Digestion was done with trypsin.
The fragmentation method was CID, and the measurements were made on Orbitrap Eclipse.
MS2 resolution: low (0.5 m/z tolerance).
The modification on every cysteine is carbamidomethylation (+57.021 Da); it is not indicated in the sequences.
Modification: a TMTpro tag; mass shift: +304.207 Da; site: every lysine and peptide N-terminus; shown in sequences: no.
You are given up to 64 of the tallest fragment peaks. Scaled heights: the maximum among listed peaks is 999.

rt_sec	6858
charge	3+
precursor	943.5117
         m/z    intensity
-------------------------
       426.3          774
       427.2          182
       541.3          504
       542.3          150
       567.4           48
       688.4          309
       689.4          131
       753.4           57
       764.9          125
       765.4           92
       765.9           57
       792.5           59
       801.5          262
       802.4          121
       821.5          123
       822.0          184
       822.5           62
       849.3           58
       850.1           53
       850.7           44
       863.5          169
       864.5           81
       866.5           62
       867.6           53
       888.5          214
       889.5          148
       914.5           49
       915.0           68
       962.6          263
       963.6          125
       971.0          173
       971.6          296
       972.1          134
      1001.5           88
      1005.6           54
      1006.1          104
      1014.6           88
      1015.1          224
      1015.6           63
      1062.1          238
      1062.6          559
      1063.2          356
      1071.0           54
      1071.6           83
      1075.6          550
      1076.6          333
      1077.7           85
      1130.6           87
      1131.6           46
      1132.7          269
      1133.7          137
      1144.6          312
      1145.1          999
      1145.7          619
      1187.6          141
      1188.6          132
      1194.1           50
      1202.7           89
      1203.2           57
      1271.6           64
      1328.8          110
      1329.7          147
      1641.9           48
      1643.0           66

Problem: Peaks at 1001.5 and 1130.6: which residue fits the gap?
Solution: Peak-to-peak difference 129.1; matches glutamate (E), residue mass 129.0.

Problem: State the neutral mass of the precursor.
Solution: Multiplying (m/z − 1.00728) by 3 gives a neutral mass of 2827.513 Da.

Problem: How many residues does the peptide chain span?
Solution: Number of residues: 24.

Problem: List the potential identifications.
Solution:
* ENMLAVLGPGELIGELSLFDPGPR [confident, 99%]

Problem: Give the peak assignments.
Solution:
426.3,y4
427.2,y4+i
541.3,y5
542.3,y5+i
688.4,y6
689.4,y6+i
764.9,b12^2
792.5,b4
801.5,y7
802.4,y7+i
821.5,b13^2
850.1,b14^2
863.5,b5
864.5,b5+i
888.5,y8
889.5,y8+i
914.5,b15^2
962.6,b6
963.6,b6+i
971.0,b16^2
1001.5,y9
1005.6,b17-H2O^2
1014.6,b17^2
1062.6,b18-H2O^2
1071.6,b18^2
1075.6,b7 or y21^2
1130.6,y10
1131.6,y10+i
1132.7,b8
1133.7,b8+i
1145.1,b19^2
1187.6,y11
1188.6,y11+i
1641.9,b13

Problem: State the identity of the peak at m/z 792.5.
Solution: m/z 792.5 is b4: the first 4 residues (ENML), charge 1+.

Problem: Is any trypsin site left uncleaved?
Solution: Zero missed sites.

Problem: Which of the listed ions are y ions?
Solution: y4, y5, y6, y7, y8, y9, y10 and y11.

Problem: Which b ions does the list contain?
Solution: b4, b5, b6, b8, b12, b13, b14, b15, b16, b17, b18 and b19.